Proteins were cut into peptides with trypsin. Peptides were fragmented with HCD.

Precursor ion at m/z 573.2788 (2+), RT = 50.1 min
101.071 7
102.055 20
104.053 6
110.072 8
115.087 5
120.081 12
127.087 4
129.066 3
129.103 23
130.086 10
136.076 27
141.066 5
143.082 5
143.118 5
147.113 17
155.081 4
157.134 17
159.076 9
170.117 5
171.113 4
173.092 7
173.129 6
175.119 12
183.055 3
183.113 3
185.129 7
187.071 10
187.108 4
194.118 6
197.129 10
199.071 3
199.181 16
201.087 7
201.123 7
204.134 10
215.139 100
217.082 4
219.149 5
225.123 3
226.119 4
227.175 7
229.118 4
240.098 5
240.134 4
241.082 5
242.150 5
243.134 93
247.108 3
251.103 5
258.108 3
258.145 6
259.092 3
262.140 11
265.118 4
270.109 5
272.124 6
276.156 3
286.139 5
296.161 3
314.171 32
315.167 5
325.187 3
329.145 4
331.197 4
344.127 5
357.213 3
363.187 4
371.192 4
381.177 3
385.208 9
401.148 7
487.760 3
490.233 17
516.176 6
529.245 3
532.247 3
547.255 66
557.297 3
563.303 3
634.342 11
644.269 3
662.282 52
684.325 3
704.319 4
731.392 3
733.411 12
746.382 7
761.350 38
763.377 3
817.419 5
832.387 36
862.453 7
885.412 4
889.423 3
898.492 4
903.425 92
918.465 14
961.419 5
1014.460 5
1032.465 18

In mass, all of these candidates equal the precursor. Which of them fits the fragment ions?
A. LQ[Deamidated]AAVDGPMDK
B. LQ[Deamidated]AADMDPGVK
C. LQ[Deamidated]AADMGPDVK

Candidate A. b and y ions that find a matching peak: 13 for A, 10 for B and 10 for C.

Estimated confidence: very high
Annotated peaks: {"y_1": 147.113, "y_2": 262.140, "y_4": 490.233, "y_5": 547.255, "y_6": 662.282, "y_7": 761.350, "y_7 2+": 381.177, "y_8": 832.387, "y_9": 903.425, "y_10": 1032.465, "b_2": 243.134, "b_3": 314.171, "b_4": 385.208, "y_1-H2O": 129.103, "y_1-NH3": 130.086, "y_5-H2O": 529.245, "y_6-H2O": 644.269, "y_9-H2O": 885.412, "y_10-H2O": 1014.460, "b_2-H2O": 225.123, "b_3-H2O": 296.161, "a_2": 215.139, "a_4": 357.213, "int AA-CO": 115.087, "int GP-CO": 127.087, "int AA": 143.082, "int AV-CO": 143.118, "int GP": 155.081, "int AV": 171.113, "int Q[Deamidated]A-CO": 173.092, "int Q[Deamidated]A": 201.087, "int AAV": 242.150, "int DGP": 270.109, "int Q[Deamidated]AA": 272.124, "int AVD": 286.139, "int PMD": 344.127, "int Q[Deamidated]AAV": 371.192, "int DGPM": 401.148, "Imm-M": 104.053}